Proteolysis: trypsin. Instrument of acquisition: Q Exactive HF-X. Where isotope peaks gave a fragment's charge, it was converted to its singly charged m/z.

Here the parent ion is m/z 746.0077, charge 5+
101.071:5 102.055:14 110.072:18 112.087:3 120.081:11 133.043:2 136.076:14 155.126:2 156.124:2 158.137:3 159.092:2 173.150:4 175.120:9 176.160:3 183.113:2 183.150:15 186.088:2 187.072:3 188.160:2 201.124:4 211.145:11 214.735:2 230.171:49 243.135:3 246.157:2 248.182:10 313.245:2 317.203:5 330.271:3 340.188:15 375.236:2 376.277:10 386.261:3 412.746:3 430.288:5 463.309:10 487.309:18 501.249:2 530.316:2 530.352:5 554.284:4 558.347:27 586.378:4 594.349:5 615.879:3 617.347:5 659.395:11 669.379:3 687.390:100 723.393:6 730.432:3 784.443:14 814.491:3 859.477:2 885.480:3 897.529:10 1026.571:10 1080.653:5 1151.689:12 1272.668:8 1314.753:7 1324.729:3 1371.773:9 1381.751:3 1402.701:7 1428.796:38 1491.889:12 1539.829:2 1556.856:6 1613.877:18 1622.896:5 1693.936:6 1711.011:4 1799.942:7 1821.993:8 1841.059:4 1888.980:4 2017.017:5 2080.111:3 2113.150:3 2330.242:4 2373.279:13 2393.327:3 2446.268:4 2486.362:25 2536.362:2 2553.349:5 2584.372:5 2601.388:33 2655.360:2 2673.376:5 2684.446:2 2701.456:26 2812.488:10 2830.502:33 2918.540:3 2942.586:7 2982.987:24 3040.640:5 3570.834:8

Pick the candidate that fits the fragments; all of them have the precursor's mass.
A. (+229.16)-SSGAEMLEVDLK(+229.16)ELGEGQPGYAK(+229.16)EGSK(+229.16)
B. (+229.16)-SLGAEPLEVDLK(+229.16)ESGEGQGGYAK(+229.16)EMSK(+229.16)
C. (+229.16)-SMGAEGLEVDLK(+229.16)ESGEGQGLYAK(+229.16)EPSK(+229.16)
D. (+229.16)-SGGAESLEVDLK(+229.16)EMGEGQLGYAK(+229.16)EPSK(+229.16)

Final answer: B, (+229.16)-SLGAEPLEVDLK(+229.16)ESGEGQGGYAK(+229.16)EMSK(+229.16).

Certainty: confident, 99%
Marked peaks: 376.277 = y1, 463.309 = y2, 594.349 = y3, 723.393 = y4, 1080.653 = y5, 1151.689 = y6, 1314.753 = y7, 1371.773 = y8, 1428.796 = y9, 1556.856 = y10, 1613.877 = y11, 1799.942 = y13, 2373.279 = y16, 2486.362 = y17, 2601.388 = y18, 2942.586 = y21, 317.203 = b1, 430.288 = b2, 487.309 = b3, 558.347 = b4, 687.390 = b5, 784.443 = b6, 897.529 = b7, 1026.571 = b8, 1711.011 = b12, 2113.150 = b16, 1539.829 = y10-NH3, 2584.372 = y18-NH3, 2812.488 = y20-NH3, 669.379 = b5-H2O, 530.352 = a4, 659.395 = a5, 183.150 = internal PL-CO, 186.088 = internal GQ, 187.072 = internal GE, 211.145 = internal PL, 243.135 = internal LE, 340.188 = internal EPL, 554.284 = internal PLEVD, 586.378 = internal DLK(+229.16), 101.071 = Imm-Q, 102.055 = Imm-E, 136.076 = Imm-Y, 230.171 = intact tag